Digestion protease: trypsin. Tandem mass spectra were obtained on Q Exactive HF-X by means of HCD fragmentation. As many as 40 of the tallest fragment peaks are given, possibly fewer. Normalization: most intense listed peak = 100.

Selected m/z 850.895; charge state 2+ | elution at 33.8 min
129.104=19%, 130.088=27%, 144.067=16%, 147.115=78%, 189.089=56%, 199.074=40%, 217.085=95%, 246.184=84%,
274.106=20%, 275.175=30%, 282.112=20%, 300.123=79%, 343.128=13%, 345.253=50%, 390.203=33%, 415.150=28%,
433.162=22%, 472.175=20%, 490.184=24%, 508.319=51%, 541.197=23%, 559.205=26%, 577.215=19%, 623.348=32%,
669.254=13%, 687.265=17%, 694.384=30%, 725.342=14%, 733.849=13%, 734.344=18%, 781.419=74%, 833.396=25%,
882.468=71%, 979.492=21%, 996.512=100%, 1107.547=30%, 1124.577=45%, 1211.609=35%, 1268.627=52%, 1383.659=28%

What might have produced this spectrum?
DTTDGSQNTSADYVVK (confidence 0.99)

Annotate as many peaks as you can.
129.104 y1-H2O; 130.088 y1-NH3; 147.115 y1; 189.089 a2; 199.074 b2-H2O; 217.085 b2; 246.184 y2; 274.106 TDG internal; 300.123 b3-H2O; 345.253 y3; 415.150 b4-H2O; 433.162 b4; 472.175 b5-H2O; 490.184 b5; 508.319 y4; 559.205 b6-H2O; 577.215 b6; 623.348 y5; 687.265 b7-H2O; 694.384 y6; 733.849 y14-H2O(2+); 734.344 y14-NH3(2+); 781.419 y7; 882.468 y8; 979.492 y9-NH3; 996.512 y9; 1107.547 y10-NH3; 1124.577 y10; 1211.609 y11; 1268.627 y12; 1383.659 y13

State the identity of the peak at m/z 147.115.
Peak m/z 147.115 -> y1: the last residue (K), charge 1+.

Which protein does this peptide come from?
Aggregation promoting factrelated surface protein (C122C_0273, A0A9Q3XSY1, Leuconostoc gasicomitatum), residues 28 to 43.

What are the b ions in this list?
b2, b4, b5 and b6.

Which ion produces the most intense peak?
m/z 996.512 is due to y9, that is, the last 9 residues (NTSADYVVK), charge 1+.